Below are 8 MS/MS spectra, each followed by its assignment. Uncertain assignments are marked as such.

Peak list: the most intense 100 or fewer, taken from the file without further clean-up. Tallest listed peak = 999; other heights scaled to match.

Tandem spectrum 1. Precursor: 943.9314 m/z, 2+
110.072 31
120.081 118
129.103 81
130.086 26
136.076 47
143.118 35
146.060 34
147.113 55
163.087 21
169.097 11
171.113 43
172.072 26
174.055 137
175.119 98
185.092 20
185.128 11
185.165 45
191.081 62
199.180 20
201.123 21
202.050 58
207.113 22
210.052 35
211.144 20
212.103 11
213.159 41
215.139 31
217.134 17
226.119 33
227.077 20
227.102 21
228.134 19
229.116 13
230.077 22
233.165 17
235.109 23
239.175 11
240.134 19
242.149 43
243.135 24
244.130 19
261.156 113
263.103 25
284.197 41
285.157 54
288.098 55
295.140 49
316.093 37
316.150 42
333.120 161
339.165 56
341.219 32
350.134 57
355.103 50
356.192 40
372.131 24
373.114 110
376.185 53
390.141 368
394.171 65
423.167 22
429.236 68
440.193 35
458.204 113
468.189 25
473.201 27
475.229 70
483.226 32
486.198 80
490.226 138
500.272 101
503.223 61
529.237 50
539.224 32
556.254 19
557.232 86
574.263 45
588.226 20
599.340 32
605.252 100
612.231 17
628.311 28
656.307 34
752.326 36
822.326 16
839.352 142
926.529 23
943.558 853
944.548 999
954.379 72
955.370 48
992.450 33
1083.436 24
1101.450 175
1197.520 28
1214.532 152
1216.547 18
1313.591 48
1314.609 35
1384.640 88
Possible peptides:
1. W(diox)NGLAVIFDSFDNDNK 0.90
Matched peaks:
m/z 120.081: imm F
m/z 129.103: y_1-18
m/z 130.086: y_1-17
m/z 143.118: internal GL-28
m/z 147.113: y_1
m/z 171.113: internal GL
m/z 172.072: internal NG
m/z 185.128: internal LA
m/z 185.165: internal VI-28
m/z 191.081: a_1
m/z 207.113: internal SF-28
m/z 213.159: internal VI
m/z 230.077: internal DN
m/z 235.109: internal SF
m/z 242.149: internal GLA
m/z 244.130: y_2-17
m/z 261.156: y_2
m/z 263.103: internal FD
m/z 284.197: internal LAV
m/z 285.157: internal NGL
m/z 316.093: b_2-17
m/z 333.120: b_2
m/z 341.219: internal GLAV
m/z 350.134: internal FDS
m/z 356.192: internal NGLA
m/z 372.131: b_3-18
m/z 373.114: b_3-17
m/z 376.185: y_3
m/z 390.141: b_3
m/z 473.201: y_4-17
m/z 475.229: a_4
m/z 486.198: b_4-17
m/z 490.226: y_4
m/z 503.223: b_4
m/z 556.254: b_5-18
m/z 557.232: b_5-17
m/z 574.263: b_5
m/z 588.226: y_5-17
m/z 605.252: y_5
m/z 656.307: b_6-17
m/z 752.326: y_6
m/z 822.326: y_7-17
m/z 839.352: y_7
m/z 954.379: y_8
m/z 1083.436: y_9-18
m/z 1101.450: y_9
m/z 1214.532: y_10
m/z 1313.591: y_11
m/z 1384.640: y_12

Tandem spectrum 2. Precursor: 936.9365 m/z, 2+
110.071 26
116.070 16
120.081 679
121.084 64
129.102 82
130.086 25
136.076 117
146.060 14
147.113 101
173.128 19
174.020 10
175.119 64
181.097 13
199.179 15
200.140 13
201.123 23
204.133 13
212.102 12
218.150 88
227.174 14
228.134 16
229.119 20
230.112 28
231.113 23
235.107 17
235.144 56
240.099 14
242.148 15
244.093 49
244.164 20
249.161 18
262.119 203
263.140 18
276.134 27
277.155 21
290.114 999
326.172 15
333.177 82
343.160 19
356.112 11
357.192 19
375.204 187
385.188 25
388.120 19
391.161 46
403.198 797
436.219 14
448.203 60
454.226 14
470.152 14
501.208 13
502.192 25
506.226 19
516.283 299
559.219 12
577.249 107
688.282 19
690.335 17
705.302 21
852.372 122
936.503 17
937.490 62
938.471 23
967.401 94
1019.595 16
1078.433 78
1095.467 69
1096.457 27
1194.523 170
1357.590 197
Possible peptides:
1. (fo)-NFLIYVQDFQEDDAK 0.90
Matched peaks:
m/z 120.081: imm F
m/z 121.084: imm F 13C
m/z 129.102: y_1-18
m/z 130.086: y_1-17
m/z 136.076: imm Y
m/z 147.113: y_1
m/z 199.179: internal LI-28
m/z 200.140: y_2-18
m/z 201.123: y_2-17
m/z 218.150: y_2
m/z 227.174: internal LI
m/z 228.134: internal VQ
m/z 235.144: internal YV-28
m/z 244.093: internal QD
m/z 249.161: internal IY-28
m/z 262.119: a_2
m/z 263.140: internal YV
m/z 276.134: internal FQ
m/z 277.155: internal IY
m/z 290.114: b_2
m/z 333.177: y_3
m/z 343.160: internal VQD
m/z 375.204: a_3
m/z 385.188: b_3-18
m/z 391.161: internal QDF
m/z 403.198: b_3
m/z 448.203: y_4
m/z 506.226: internal YVQD
m/z 516.283: b_4
m/z 577.249: y_5
m/z 688.282: y_6-17
m/z 705.302: y_6
m/z 852.372: y_7
m/z 967.401: y_8
m/z 1078.433: y_9-17
m/z 1095.467: y_9
m/z 1194.523: y_10
m/z 1357.590: y_11

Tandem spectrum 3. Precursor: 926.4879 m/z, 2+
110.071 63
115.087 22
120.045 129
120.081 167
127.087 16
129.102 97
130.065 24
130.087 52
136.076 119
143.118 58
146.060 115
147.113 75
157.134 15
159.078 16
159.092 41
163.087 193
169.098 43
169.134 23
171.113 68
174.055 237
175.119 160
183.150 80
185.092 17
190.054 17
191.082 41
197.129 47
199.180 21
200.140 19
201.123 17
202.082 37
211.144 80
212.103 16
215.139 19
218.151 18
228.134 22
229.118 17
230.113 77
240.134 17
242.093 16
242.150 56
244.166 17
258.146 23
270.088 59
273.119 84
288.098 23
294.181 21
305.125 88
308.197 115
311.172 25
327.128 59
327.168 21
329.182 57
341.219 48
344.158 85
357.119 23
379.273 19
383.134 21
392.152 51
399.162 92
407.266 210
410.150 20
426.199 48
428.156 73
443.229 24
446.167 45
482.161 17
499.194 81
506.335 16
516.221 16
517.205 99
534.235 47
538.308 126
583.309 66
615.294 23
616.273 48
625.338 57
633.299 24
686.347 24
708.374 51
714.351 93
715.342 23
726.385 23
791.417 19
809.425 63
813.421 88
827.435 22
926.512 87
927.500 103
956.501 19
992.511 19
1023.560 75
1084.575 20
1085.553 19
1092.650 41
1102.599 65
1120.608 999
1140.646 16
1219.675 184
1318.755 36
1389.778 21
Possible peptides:
1. W(kyn)NSAAVVPPIVMSTTFK 0.90
Species: Spodoptera frugiperda
Matched peaks:
m/z 120.081: imm F
m/z 129.102: y_1-18
m/z 130.087: y_1-17
m/z 143.118: internal AV-28
m/z 147.113: y_1
m/z 159.078: internal SA
m/z 159.092: imm W
m/z 163.087: a_1
m/z 169.134: internal VP-28
m/z 171.113: internal AV
m/z 183.150: internal PI-28
m/z 197.129: internal VP
m/z 202.082: internal NS
m/z 211.144: internal PI
m/z 212.103: internal SAA-18
m/z 230.113: internal SAA
m/z 242.150: internal AAV
m/z 273.119: internal NSA
m/z 288.098: b_2-17
m/z 294.181: y_2
m/z 305.125: b_2
m/z 308.197: internal PPI
m/z 329.182: internal SAAV
m/z 341.219: internal AAVV
m/z 344.158: internal NSAA
m/z 392.152: b_3
m/z 407.266: internal VPPI
m/z 446.167: b_4-17
m/z 516.221: b_5-18
m/z 517.205: b_5-17
m/z 534.235: b_5
m/z 538.308: internal PPIVM
m/z 583.309: y_5
m/z 615.294: b_6-18
m/z 616.273: b_6-17
m/z 625.338: internal PPIVMS
m/z 633.299: b_6
m/z 714.351: y_6
m/z 715.342: b_7-17
m/z 813.421: y_7
m/z 1023.560: y_9
m/z 1102.599: y_10-18
m/z 1120.608: y_10
m/z 1219.675: y_11
m/z 1318.755: y_12
m/z 1389.778: y_13

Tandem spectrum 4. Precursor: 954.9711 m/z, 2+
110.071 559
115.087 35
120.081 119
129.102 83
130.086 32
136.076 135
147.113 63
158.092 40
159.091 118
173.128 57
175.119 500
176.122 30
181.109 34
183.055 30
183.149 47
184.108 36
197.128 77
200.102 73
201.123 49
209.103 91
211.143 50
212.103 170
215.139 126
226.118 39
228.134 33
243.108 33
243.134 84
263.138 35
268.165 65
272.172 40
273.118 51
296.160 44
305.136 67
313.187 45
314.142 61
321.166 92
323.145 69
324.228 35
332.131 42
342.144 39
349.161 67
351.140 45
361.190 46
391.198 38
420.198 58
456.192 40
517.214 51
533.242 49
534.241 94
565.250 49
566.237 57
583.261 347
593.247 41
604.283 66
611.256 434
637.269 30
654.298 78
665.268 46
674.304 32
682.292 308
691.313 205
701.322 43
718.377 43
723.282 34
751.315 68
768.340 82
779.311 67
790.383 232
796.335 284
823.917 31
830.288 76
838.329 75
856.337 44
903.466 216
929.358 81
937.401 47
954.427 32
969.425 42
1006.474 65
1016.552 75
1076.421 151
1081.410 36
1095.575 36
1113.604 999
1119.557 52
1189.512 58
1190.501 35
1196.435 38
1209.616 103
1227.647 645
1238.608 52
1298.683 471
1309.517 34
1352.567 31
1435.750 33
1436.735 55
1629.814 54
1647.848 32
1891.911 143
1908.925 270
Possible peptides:
1. (fo)-FSPNHANPIIVSAGWDR 0.90
Species: Spodoptera frugiperda
Matched peaks:
m/z 110.071: imm H
m/z 120.081: imm F
m/z 158.092: y_1-17
m/z 159.091: imm W
m/z 175.119: y_1
m/z 176.122: y_1 13C
m/z 181.109: internal HA-28
m/z 183.149: internal PI-28
m/z 184.108: internal PN-28
m/z 209.103: internal HA
m/z 211.143: internal PI
m/z 212.103: internal PN
m/z 273.118: y_2-17
m/z 323.145: internal NHA
m/z 324.228: internal PII
m/z 342.144: b_3-18
m/z 349.161: internal PNH
m/z 420.198: internal PNHA
m/z 456.192: b_4-18
m/z 533.242: y_4
m/z 534.241: internal PNHAN
m/z 583.261: a_5
m/z 593.247: b_5-18
m/z 604.283: y_5
m/z 611.256: b_5
m/z 654.298: a_6
m/z 665.268: b_6-17
m/z 682.292: b_6
m/z 691.313: y_6
m/z 718.377: y_13(2+)
m/z 768.340: a_7
m/z 779.311: b_7-17
m/z 790.383: y_7
m/z 796.335: b_7
m/z 823.917: y_15(2+)
m/z 903.466: y_8
m/z 1006.474: b_9
m/z 1016.552: y_9
m/z 1113.604: y_10
m/z 1119.557: b_10
m/z 1227.647: y_11
m/z 1298.683: y_12
m/z 1435.750: y_13
m/z 1629.814: y_15-17
m/z 1908.925: parent

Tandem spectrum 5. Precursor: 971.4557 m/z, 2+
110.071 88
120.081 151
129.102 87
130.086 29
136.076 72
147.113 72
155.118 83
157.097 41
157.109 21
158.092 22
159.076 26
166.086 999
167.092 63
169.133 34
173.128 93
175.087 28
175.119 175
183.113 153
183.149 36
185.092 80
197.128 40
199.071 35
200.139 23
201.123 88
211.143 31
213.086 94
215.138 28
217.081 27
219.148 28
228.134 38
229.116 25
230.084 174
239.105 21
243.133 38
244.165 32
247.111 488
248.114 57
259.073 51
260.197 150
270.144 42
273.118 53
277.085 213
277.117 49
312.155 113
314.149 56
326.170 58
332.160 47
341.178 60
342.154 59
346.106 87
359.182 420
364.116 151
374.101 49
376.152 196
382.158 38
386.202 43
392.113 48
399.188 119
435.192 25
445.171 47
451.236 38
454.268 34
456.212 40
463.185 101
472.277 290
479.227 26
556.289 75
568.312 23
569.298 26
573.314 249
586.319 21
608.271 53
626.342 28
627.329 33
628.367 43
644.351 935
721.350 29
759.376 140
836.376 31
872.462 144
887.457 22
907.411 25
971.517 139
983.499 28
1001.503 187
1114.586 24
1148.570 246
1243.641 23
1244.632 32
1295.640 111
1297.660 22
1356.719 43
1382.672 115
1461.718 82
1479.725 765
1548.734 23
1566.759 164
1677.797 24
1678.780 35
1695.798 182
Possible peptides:
1. VM(ox)ESPSFFELDAPVW(ox)R 0.65
2. VM(ox)ESPSFFELDAP(ox)VWR 0.10
The peaks do not settle the modification site.
Matched peaks for the leading candidate:
m/z 120.081: imm F
m/z 157.097: internal SP-28
m/z 157.109: y_1-18
m/z 158.092: y_1-17
m/z 169.133: internal PV-28
m/z 175.119: y_1
m/z 183.113: b_2-64
m/z 185.092: internal SP
m/z 197.128: internal PV
m/z 199.071: internal ES-18
m/z 201.123: internal LD-28
m/z 215.138: internal EL-28
m/z 217.081: internal ES
m/z 229.116: internal LD
m/z 243.133: internal EL
m/z 247.111: b_2
m/z 248.114: b_2 13C
m/z 259.073: internal M(ox)E-18
m/z 277.085: internal M(ox)E
m/z 277.117: internal FE
m/z 312.155: b_3-64
m/z 314.149: internal PSF-18
m/z 332.160: internal PSF
m/z 346.106: internal M(ox)ES-18
m/z 359.182: y_2-18
m/z 364.116: internal M(ox)ES
m/z 376.152: b_3
m/z 399.188: b_4-64
m/z 435.192: a_4
m/z 445.171: b_4-18
m/z 463.185: b_4
m/z 479.227: internal PSFF
m/z 556.289: y_4-17
m/z 573.314: y_4
m/z 608.271: internal PSFFE
m/z 627.329: y_5-17
m/z 644.351: y_5
m/z 721.350: internal PSFFEL
m/z 759.376: y_6
m/z 872.462: y_7
m/z 983.499: y_8-18
m/z 1001.503: y_8
m/z 1148.570: y_9
m/z 1295.640: y_10
m/z 1382.672: y_11
m/z 1461.718: y_12-18
m/z 1479.725: y_12
m/z 1548.734: y_13-18
m/z 1566.759: y_13
m/z 1677.797: y_14-18
m/z 1678.780: y_14-17
m/z 1695.798: y_14

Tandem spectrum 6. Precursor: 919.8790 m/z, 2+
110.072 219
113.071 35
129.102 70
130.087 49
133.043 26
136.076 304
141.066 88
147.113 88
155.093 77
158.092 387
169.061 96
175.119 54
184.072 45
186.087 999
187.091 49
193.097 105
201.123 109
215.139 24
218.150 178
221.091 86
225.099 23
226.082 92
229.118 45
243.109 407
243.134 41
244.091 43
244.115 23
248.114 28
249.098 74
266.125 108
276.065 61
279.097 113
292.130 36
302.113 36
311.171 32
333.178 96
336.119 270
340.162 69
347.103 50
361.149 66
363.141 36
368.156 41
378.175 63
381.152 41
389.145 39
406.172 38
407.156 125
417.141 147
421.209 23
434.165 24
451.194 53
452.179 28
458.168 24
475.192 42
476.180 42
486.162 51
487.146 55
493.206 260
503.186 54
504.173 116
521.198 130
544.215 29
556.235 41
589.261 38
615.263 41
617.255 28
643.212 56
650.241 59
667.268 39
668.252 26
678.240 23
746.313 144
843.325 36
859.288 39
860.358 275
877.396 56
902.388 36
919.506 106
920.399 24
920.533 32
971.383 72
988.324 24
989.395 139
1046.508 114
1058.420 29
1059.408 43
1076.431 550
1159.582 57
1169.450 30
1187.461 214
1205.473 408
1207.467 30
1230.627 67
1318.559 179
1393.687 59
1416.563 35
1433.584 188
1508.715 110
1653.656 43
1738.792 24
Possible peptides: not identified

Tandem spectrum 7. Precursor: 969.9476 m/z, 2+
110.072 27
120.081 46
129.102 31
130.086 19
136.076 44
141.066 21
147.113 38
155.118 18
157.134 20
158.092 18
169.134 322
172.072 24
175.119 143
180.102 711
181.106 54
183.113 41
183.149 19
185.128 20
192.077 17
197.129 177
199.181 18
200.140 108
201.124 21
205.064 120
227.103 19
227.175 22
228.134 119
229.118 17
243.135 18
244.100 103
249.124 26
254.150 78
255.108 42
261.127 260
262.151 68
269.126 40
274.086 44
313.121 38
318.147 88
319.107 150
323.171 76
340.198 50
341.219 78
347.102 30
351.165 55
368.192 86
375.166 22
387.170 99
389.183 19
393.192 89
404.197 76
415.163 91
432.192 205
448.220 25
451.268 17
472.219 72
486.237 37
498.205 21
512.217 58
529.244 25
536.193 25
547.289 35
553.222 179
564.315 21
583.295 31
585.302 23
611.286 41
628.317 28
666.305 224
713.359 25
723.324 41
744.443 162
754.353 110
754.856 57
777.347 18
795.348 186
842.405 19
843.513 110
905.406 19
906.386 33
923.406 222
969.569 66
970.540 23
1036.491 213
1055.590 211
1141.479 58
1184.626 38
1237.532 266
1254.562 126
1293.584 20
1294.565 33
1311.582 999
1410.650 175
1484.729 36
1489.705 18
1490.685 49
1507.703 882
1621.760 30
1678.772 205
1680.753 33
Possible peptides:
1. LM(ox)GNPVGW(diox)LQELC(cam)MSR 0.90
Matched peaks:
m/z 158.092: y_1-17
m/z 172.072: internal GN
m/z 175.119: y_1
m/z 197.129: b_2-64
m/z 205.064: internal M(ox)G
m/z 243.135: internal EL
m/z 254.150: b_3-64
m/z 261.127: b_2
m/z 262.151: y_2
m/z 269.126: internal GNP
m/z 318.147: b_3
m/z 319.107: internal M(ox)GN
m/z 368.192: b_4-64
m/z 375.166: internal VGW(diox)
m/z 389.183: internal GW(diox)L
m/z 393.192: y_3
m/z 404.197: a_4
m/z 415.163: b_4-17
m/z 432.192: b_4
m/z 472.219: internal PVGW(diox)
m/z 512.217: b_5-17
m/z 529.244: b_5
m/z 536.193: y_4-17
m/z 553.222: y_4
m/z 564.315: b_6-64
m/z 585.302: internal PVGW(diox)L
m/z 611.286: b_6-17
m/z 628.317: b_6
m/z 666.305: y_5
m/z 713.359: internal PVGW(diox)LQ
m/z 754.353: y_12(2+)
m/z 754.856: y_12(2+) 13C
m/z 795.348: y_6
m/z 906.386: y_7-17
m/z 923.406: y_7
m/z 1036.491: y_8
m/z 1237.532: y_9-17
m/z 1254.562: y_9
m/z 1294.565: y_10-17
m/z 1311.582: y_10
m/z 1410.650: y_11
m/z 1489.705: y_12-18
m/z 1490.685: y_12-17
m/z 1507.703: y_12
m/z 1621.760: y_13
m/z 1678.772: y_14

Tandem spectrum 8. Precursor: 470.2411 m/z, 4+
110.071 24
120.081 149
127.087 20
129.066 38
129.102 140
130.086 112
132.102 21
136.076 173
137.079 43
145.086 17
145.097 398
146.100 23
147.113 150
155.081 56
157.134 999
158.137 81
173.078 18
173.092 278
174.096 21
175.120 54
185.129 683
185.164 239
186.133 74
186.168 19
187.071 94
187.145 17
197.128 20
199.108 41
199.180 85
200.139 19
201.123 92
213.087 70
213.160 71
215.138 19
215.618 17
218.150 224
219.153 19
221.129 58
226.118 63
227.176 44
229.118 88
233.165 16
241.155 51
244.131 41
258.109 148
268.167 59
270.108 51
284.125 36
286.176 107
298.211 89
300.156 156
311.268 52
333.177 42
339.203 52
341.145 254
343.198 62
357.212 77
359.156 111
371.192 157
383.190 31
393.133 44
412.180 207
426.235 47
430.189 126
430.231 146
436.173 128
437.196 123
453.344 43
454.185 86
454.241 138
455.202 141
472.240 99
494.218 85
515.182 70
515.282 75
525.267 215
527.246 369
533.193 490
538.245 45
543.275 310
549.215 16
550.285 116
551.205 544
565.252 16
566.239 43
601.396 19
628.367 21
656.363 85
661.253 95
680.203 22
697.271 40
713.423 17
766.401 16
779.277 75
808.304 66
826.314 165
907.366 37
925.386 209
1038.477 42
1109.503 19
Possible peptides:
1. TAIADAIIALVEENPDAK and an aluminium ion in place of three protons (+23.958 Da), position not fixed by the fragments 0.90
Matched peaks:
m/z 129.102: y_1-18
m/z 130.086: y_1-17
m/z 145.097: a_2
m/z 146.100: a_2 13C
m/z 147.113: y_1
m/z 155.081: b_2-18
m/z 173.092: b_2
m/z 174.096: b_2 13C
m/z 200.139: y_2-18
m/z 201.123: y_2-17
m/z 215.618: y_4(2+)
m/z 218.150: y_2
m/z 219.153: y_2 13C
m/z 258.109: internal ADA
m/z 268.167: b_3-18
m/z 284.125: internal PDA
m/z 286.176: b_3
m/z 298.211: internal AII
m/z 300.156: internal IAD
m/z 333.177: y_3
m/z 339.203: b_4-18
m/z 357.212: b_4
m/z 371.192: internal AIAD
m/z 430.231: y_4
m/z 454.185: y_8-18(2+)
m/z 472.240: b_5
m/z 515.282: a_6
m/z 525.267: b_6-18
m/z 527.246: y_5-17
m/z 543.275: b_6
m/z 628.367: a_7
m/z 656.363: b_7
m/z 697.271: y_6
m/z 808.304: y_7-18
m/z 826.314: y_7
m/z 907.366: y_8-18
m/z 925.386: y_8
m/z 1038.477: y_9
m/z 1109.503: y_10

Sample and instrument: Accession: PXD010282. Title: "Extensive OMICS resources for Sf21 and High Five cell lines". Species in the dataset: Spodoptera frugiperda and Trichoplusia ni. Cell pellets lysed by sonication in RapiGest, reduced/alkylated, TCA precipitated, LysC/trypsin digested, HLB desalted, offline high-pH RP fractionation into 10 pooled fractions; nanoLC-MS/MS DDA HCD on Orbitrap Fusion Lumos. The sample was digested using trypsin. Processing: isotope clusters collapsed and converted to charge 1; other peaks left as measured.